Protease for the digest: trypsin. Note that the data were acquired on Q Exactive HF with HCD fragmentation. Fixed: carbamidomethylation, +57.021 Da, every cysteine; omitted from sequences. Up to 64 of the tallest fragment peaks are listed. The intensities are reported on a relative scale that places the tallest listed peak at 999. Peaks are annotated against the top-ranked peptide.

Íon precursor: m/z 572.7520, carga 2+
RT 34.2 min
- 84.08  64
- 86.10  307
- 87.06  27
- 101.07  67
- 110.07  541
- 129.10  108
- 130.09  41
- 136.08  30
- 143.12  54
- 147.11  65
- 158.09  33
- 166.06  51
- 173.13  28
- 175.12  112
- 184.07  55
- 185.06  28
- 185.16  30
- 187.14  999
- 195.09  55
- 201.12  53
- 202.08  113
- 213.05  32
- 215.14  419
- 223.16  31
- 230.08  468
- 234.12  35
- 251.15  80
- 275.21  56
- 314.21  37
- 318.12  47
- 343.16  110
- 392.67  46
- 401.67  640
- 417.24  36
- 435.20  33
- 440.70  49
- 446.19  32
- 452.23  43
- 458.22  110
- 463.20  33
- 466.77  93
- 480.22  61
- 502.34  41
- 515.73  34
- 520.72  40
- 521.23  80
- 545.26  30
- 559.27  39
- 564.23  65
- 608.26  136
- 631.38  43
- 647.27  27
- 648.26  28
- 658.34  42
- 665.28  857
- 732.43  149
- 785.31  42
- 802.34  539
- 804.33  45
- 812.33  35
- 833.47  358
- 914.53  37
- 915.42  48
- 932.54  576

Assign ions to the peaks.
175.12: y(1); 521.23: y(3); 608.26: y(4); 665.28: y(5); 802.34: y(6); 401.67: y(6)^2; 915.42: y(7); 458.22: y(7)^2; 515.73: y(8)^2; 230.08: b(2); 343.16: b(3); 480.22: b(4); 158.09: y(1)-17; 318.12: y(2)-17; 647.27: y(5)-18; 648.26: y(5)-17; 785.31: y(6)-17; 392.67: y(6)-18^2; 213.05: b(2)-17; 463.20: b(4)-17; 87.06: a(1); 202.08: a(2); 452.23: a(4); 564.23: p-17^2; 195.09: int. HG; 223.16: int. IH-28; 251.15: int. IH; 86.10: imm. L/I; 110.07: imm. H

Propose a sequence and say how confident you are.
NDIHGSWCR
Chance of being right: 0.99

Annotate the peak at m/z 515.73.
m/z 515.73 = y(8)^2; the last 8 residues (DIHGSWCR), charge 2+.